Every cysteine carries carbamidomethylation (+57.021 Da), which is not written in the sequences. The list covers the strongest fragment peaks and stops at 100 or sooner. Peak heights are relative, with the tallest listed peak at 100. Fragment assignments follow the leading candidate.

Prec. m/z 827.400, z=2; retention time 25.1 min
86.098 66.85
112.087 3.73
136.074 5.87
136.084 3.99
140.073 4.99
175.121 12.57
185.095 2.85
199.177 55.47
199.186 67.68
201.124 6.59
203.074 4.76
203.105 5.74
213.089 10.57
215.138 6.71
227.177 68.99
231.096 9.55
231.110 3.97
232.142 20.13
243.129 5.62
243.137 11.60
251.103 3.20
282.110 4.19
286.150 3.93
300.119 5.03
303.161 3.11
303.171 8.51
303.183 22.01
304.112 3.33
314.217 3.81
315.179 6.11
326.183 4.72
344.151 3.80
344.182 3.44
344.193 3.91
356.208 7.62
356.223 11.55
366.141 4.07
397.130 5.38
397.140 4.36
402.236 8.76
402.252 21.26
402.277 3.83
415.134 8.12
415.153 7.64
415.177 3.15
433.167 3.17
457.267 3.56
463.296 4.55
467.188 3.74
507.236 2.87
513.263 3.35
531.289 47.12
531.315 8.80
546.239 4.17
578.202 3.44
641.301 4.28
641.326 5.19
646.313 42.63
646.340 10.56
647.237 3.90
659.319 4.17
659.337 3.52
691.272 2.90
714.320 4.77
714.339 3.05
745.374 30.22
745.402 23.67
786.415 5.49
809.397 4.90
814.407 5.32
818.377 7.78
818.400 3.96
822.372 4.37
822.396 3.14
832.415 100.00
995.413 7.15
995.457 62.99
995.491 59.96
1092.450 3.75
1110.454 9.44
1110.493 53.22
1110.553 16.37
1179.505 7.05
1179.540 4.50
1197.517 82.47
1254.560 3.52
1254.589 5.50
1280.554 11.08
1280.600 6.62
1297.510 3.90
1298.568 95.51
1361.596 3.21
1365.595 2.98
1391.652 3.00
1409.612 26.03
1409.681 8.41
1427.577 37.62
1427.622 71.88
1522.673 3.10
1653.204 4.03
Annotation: 175.121 y1+, 232.142 y2+, 303.183 y3+, 402.252 y4+, 531.289 y5+, 646.313 y6+, 745.374 y7+, 832.415 y8+, 995.491 y9+, 1110.493 y10+, 1197.517 y11+, 1298.568 y12+, 1427.622 y13+, 714.320 y13++, 227.177 b2+, 356.223 b3+, 457.267 b4+, 659.319 b6+, 822.396 b7+, 286.150 y3-NH3+, 814.407 y8-H2O+, 1179.540 y11-H2O+, 1280.554 y12-H2O+, 1409.612 y13-H2O+, 1522.673 y14-H2O+, 641.326 b6-H2O+, 199.177 a2+, 818.400 prec-H2O++, 203.105 internal-ET-CO, 213.089 internal-ET-H2O, 215.138 internal-LE-CO, 231.096 internal-ET, 243.137 internal-LE, 251.103 internal-YS, 304.112 internal-TSD, 344.182 internal-LET, 86.098 imm(L/I), 112.087 imm(R-NH3), 136.074 imm(Y)
Suggested sequence: LLETSDYSVDEVAGR
Assignment confidence: secure
Monoisotopic mass: 1652.7893 Da
Intensity explained: 67%
Bonds covered: 13 of 14
Residues whose order the peaks leave open: none

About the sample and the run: Biological source: Streptomyces globisporus. The sample: material: mycelium; setting: rhizosphere isolate of wild medicinal plants; medium: ISP-4 broth; time: 3 days growth; extract: intracellular proteins, tryptic digest. Digestion protease: trypsin. Spectrometer: TripleTOF 5600.